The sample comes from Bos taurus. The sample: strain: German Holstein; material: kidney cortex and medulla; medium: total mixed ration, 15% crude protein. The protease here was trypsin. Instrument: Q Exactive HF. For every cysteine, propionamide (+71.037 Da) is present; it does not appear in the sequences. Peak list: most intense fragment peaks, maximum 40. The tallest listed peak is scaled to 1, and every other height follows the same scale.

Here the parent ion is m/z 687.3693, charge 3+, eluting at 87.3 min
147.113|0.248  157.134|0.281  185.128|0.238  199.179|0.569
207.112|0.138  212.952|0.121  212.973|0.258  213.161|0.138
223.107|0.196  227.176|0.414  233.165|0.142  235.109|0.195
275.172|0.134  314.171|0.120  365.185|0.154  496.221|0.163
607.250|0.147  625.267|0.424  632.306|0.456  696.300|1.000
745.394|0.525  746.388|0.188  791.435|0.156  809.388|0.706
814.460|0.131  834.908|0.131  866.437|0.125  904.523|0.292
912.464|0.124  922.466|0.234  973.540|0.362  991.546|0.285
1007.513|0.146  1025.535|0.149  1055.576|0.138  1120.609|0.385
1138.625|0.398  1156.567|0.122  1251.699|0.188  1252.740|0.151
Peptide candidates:
* LLIEHQGISFLLAEMAM[Oxidation]K, good
Theoretical neutral mass: 2059.0846 Da
Error: +0.7 ppm
Matched intensity: 70%
Cleavages seen: 11 of 17
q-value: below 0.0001
Taxon: Bos taurus
Identified fragments:
m/z 147.113: y1
m/z 157.134: int(LA-CO)
m/z 185.128: int(LA)
m/z 199.179: a2
m/z 227.176: b2
m/z 314.171: int(LAE)
m/z 365.185: y3
m/z 496.221: y4
m/z 607.250: y5-H2O
m/z 625.267: y5
m/z 632.306: y6-CH4SO
m/z 696.300: y6
m/z 791.435: b7
m/z 809.388: y7
m/z 904.523: b8
m/z 922.466: y8
m/z 973.540: b9-H2O
m/z 991.546: b9
m/z 1120.609: b10-H2O
m/z 1138.625: b10
m/z 1156.567: y10
m/z 1251.699: b11